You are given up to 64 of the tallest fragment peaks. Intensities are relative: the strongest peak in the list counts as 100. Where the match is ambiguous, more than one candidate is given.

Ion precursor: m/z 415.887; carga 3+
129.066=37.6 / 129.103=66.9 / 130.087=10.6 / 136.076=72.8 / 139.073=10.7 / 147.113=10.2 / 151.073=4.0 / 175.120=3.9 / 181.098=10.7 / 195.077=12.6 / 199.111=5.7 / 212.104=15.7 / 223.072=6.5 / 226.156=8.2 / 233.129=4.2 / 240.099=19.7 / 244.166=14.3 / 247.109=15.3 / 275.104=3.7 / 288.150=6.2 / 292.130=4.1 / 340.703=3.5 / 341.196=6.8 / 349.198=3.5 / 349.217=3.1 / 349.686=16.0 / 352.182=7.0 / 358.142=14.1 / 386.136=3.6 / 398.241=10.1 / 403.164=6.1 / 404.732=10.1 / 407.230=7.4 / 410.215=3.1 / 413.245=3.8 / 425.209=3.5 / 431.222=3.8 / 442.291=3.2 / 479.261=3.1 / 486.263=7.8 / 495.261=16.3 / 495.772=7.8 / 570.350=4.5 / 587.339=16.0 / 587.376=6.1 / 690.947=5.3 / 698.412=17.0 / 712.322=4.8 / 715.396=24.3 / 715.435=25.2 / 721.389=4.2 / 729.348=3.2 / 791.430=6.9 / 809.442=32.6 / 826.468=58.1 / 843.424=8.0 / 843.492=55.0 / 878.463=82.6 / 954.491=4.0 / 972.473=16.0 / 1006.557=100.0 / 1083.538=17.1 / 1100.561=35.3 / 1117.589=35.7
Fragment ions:
147.113: y1 +K
587.376: y4 +QRR
715.435: y5 +Q
843.492: y6 +Q
1006.557: y7 +Y
240.099: b2 +(pyro)-QQ
403.164: b3 +Y
129.103: y1-H2O
130.087: y1-NH3
442.291: y3-NH3
570.350: y4-NH3
698.412: y5-NH3
826.468: y6-NH3
1117.589: y8-NH3
223.072: b2-NH3
386.136: b3-NH3
212.104: a2
410.215: prec-NH3(3+)
292.130: int. QY
136.076: Imm-Y
Best match: (pyro)-QQYQQQRRK
Certainty: 99%
Modified residues: cyclisation to pyroglutamate on the N-terminus
Molecular formula: C52H84N20O16
Cleavages seen: 5 of 8
Precursor neutral mass: 1244.639 Da
Residues the ladder does not order: Q1-Q2, Q6-R8

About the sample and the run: This one is from Homo sapiens. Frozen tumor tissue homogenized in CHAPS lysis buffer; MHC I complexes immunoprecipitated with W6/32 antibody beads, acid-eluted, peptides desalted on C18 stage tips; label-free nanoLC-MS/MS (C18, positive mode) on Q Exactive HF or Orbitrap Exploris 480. The sample: material: lung tumor tissue; clinical group: non-small cell lung carcinoma; extract: MHC class I immunoprecipitation (W6/32), eluted peptides. No protease was used to prepare these peptides.